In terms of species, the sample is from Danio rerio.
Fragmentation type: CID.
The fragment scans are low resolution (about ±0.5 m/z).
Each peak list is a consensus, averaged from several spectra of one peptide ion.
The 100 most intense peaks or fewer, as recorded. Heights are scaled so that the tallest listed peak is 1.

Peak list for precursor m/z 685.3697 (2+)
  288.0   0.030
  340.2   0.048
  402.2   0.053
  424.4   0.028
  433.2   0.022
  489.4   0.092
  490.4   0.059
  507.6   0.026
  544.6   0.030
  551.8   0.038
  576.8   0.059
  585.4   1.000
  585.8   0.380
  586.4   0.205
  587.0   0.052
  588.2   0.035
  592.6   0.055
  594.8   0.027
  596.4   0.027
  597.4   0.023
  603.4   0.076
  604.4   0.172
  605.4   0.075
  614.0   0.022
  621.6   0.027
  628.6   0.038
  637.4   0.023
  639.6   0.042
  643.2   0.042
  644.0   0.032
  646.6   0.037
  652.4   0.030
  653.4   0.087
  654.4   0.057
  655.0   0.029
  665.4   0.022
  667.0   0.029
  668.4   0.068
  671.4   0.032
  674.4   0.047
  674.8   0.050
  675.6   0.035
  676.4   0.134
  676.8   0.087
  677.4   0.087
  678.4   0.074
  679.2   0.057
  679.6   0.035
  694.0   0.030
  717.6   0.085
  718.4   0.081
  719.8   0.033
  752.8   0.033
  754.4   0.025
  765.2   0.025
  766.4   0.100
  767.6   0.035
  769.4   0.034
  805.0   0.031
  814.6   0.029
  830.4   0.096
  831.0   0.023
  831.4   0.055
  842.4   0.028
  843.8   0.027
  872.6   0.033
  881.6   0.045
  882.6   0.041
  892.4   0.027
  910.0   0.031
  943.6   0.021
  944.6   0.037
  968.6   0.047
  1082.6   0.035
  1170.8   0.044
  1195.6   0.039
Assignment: AEPELLLDSNIR
Confidence: 0.99
Competing matches: none
Mods: none; Molecular formula: C59H100N16O21; Intensity explained: 42%; Backbone bonds with an ion: 9 of 11; Protein match: ER membrane protein complex subunit 3 (emc3, Q7SXW4); Location: 2-13; Protein's organism: Danio rerio; Order not fixed by the main ion series: A1-E2, P3-E4
Fragment assignments:
402.2 → y3
489.4 → y4
585.4 → y10 2+
604.4 → y5
605.4 → y5 13C
653.4 → b6
676.4 → p-H2O 2+
717.6 → y6
766.4 → b7
767.6 → b7 13C
830.4 → y7
881.6 → b8
943.6 → y8
968.6 → b9
1082.6 → b10
1195.6 → b11